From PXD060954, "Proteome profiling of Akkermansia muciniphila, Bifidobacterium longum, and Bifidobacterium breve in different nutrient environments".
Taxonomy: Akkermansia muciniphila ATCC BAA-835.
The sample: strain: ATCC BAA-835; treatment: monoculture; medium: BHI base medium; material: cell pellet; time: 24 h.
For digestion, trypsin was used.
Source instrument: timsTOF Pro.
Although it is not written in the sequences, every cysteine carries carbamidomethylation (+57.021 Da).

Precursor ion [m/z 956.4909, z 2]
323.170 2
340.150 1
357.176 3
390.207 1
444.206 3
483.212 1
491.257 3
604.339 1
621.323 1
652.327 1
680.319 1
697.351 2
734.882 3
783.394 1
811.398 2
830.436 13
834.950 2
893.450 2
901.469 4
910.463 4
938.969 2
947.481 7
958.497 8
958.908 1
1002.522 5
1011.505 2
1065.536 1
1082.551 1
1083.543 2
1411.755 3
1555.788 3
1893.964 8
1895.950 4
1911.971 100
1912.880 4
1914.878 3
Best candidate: QDISGPVNVTAPELTTNR
Match probability: 99%
Close rivals: none
Backbone bonds with an ion: 12 of 17
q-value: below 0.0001
Organism: Akkermansia muciniphila
Residues the ladder does not order: Q1-D2, P6-V7, P12-E13, T16-R18
Fragment annotation:
323.170 2 n/a
340.150 1 b3-17
357.176 3 b3
390.207 1 y3
444.206 3 b4
483.212 1 b5-18
491.257 3 y4
604.339 1 y5
621.323 1 n/a
652.327 1 n/a
680.319 1 b7-17
697.351 2 b7
734.882 3 y14^2+
783.394 1 a8
811.398 2 b8
830.436 13 y7
834.950 2 y16^2+
893.450 2 b9-17
901.469 4 y8
910.463 4 b9
938.969 2 n/a
947.481 7 precursor-18^2+
958.497 8 n/a
958.908 1 n/a
1002.522 5 y9
1011.505 2 b10
1065.536 1 b11-17
1082.551 1 b11
1083.543 2 n/a
1411.755 3 y13
1555.788 3 y15
1893.964 8 n/a
1895.950 4 n/a
1911.971 100 precursor
1912.880 4 n/a
1914.878 3 n/a